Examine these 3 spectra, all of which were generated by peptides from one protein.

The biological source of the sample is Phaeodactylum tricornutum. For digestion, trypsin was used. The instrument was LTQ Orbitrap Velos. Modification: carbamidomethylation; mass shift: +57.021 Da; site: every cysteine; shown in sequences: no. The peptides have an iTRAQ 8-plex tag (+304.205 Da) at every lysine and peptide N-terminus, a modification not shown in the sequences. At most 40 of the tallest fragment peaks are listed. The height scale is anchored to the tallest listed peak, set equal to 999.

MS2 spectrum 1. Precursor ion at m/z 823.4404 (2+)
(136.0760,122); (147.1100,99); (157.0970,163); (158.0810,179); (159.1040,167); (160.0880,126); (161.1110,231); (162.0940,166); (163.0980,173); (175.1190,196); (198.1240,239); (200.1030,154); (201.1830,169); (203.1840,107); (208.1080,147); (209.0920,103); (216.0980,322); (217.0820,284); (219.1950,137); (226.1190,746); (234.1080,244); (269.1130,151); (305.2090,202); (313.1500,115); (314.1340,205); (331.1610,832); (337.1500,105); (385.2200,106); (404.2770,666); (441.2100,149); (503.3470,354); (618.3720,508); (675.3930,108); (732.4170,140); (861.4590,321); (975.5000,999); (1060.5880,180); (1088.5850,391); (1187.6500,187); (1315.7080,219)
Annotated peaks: b7+ = 975.5000 | y3+ = 331.1610 | int QP = 226.1190 | b1+ = 404.2770 | b3+ = 618.3720 | b8+ = 1088.5850 | b2+ = 503.3470 | y2-H2O+ = 216.0980 | b6+ = 861.4590 | y2-NH3+ = 217.0820 | y2+ = 234.1080 | int QP-CO = 198.1240 | b10+ = 1315.7080 | y3-NH3+ = 314.1340 | cleaved tag = 305.2090 | b9+ = 1187.6500 | a8+ = 1060.5880 | y4-H2O+ = 441.2100 | b5+ = 732.4170 | y3-H2O+ = 313.1500 | b4+ = 675.3930
Assignment: VVDGGENLVQPQS (prob. 99%)

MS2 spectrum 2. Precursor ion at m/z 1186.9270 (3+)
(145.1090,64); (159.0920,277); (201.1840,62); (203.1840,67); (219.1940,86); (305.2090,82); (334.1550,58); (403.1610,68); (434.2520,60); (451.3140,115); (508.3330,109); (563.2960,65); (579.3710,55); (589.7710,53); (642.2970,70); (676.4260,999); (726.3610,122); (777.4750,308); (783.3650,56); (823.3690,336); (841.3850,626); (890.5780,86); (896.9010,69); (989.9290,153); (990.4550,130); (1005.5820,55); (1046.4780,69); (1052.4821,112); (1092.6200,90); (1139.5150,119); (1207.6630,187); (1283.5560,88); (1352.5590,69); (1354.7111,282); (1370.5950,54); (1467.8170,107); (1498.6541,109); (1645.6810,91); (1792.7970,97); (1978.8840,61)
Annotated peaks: y4+ = 676.4260 | b4+ = 841.3850 | b4-H2O+ = 823.3690 | y5+ = 777.4750 | y10+ = 1354.7111 | immonium W = 159.0920 | y9+ = 1207.6630 | b3+ = 726.3610 | b7+ = 1139.5150 | y1+ = 451.3140 | b6+ = 1052.4821 | y2+ = 508.3330 | b11+ = 1498.6541 | y11+ = 1467.8170 | b13+ = 1792.7970 | y8+ = 1092.6200 | b9+ = 1283.5560 | cleaved tag = 305.2090 | b2+ = 563.2960 | b14+ = 1978.8840 | b1+ = 434.2520 | int FW = 334.1550 | y7+ = 1005.5820 | y3+ = 579.3710 | b10+ = 1370.5950
Assignment: EEYDPNSGSSQFFWLLFDSDLTPAGK (prob. 99%)

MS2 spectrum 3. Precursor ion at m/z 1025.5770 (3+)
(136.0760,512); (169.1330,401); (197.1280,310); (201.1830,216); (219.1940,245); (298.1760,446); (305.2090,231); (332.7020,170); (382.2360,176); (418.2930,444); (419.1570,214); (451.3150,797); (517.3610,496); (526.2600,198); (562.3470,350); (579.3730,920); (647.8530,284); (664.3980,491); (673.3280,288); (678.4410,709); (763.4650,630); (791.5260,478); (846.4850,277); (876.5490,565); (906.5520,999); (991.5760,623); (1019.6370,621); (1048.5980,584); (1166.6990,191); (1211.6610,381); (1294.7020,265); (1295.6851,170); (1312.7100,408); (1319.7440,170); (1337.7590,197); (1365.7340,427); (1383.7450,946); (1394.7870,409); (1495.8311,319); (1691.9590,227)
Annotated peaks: y5+ = 906.5520 | b10+ = 1383.7450 | y2+ = 579.3730 | y1+ = 451.3150 | y3+ = 678.4410 | b4+ = 763.4650 | b6+ = 991.5760 | y6+ = 1019.6370 | b7+ = 1048.5980 | b5+ = 876.5490 | immonium Y = 136.0760 | b2+ = 517.3610 | b3+ = 664.3980 | y4+ = 791.5260 | int PVT = 298.1760 | b1+ = 418.2930 | b10-H2O+ = 1365.7340 | y10+ = 1394.7870 | b9+ = 1312.7100 | int PV-CO = 169.1330 | b8+ = 1211.6610 | y2-NH3+ = 562.3470 | y11+ = 1495.8311 | int PV = 197.1280 | y13++ = 846.4850 | b9-H2O+ = 1294.7020 | cleaved tag = 305.2090 | y13+ = 1691.9590 | int PVTGGN = 526.2600 | y9+ = 1337.7590 | y7+ = 1166.6990 | y9-H2O+ = 1319.7440
Assignment: LVM[+15.9949]VIDGYTAPVTGGNFIDLVQK (prob. 99%)

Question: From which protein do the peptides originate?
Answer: peptidylprolyl isomerase (PHATRDRAFT_11022, B7FU48).

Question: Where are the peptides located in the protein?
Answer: LVMVIDGYTAPVTGGNFIDLVQK (184-206), EEYDPNSGSSQFFWLLFDSDLTPAGK (295-320), VVDGGENLVQPQS (354-366).

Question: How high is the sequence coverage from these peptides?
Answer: 62 of the 366 residues, or 17%.